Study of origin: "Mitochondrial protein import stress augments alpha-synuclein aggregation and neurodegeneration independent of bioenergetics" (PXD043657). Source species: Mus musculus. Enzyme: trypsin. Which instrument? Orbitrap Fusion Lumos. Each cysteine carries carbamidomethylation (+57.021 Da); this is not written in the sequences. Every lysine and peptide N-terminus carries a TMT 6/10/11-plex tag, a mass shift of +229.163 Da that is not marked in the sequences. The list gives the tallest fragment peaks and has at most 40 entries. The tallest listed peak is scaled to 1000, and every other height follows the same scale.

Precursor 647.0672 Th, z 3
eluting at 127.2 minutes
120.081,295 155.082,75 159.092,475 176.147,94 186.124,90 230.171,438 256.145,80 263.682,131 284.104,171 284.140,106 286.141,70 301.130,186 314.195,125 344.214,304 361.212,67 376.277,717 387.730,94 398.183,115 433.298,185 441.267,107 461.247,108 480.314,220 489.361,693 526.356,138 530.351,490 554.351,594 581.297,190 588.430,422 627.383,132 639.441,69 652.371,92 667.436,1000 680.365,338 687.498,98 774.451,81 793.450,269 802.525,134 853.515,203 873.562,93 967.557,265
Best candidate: NPILWNVADVVIK
Estimated probability: 99%
Molecular formula: C86[13C]8H153N19[15N]2O22
Calculated mass: 1938.1708 Da
Precursor mass error: +4.6 ppm
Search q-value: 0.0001
Species: Mus musculus
Order not fixed by the main ion series: none
Fragment matches: 667.436 is b4; 376.277 is y1; 489.361 is y2; 554.351 is b3; 159.092 is imm(W); 230.171 is intact tag; 588.430 is y3; 344.214 is b1; 967.557 is b6; 853.515 is b5; 301.130 is internal-WN; 526.356 is a3; 802.525 is y5; 441.267 is b2; 687.498 is y4; 873.562 is y6; 286.141 is internal-VAD; 639.441 is a4
Looks chimeric with: MYGVLPWNAFPGK (3+), giving 433.298 is y2; 530.351 is y3; 581.297 is b3; 680.365 is b4; 793.450 is b5